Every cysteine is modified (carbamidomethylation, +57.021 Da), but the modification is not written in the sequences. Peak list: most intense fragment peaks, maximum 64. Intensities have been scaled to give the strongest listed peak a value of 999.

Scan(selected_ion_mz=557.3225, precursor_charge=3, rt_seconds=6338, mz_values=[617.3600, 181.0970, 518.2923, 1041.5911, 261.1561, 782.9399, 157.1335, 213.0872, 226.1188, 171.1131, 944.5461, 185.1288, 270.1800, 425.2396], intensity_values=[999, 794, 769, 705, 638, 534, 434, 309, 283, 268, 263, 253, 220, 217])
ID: ALFPTVPDLVVSGINK
Est. probability: 0.90
Mods: none; Precursor mass error: +0.4 ppm; Explained intensity: 73%; From protein: 5'-nucleotidase surE (KK1_016297, A0A151T408); Position in protein: 89-104; Stretches of unproven order: A1-L2, F3-V6, D8-V10, S12-I14, N15-K16
Identified fragments:
| m/z | ion |
|---|---|
| 157.13 | a2 |
| 171.11 | internal GI |
| 185.13 | b2 |
| 213.09 | internal PD |
| 261.16 | y2 |
| 425.24 | internal VPDL |
| 518.29 | y5 |
| 617.36 | y6 |
| 944.55 | y9 |
| 1041.59 | y10 |

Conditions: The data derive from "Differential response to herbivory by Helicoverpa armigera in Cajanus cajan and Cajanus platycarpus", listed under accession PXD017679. organism=Cajanus cajan. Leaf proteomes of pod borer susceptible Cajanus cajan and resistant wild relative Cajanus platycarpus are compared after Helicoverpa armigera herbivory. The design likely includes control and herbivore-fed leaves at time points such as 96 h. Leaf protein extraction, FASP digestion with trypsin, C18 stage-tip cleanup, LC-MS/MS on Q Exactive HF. Sample conditions: material: leaf. The peptides come from proteins digested with trypsin. Data acquired on Q Exactive HF.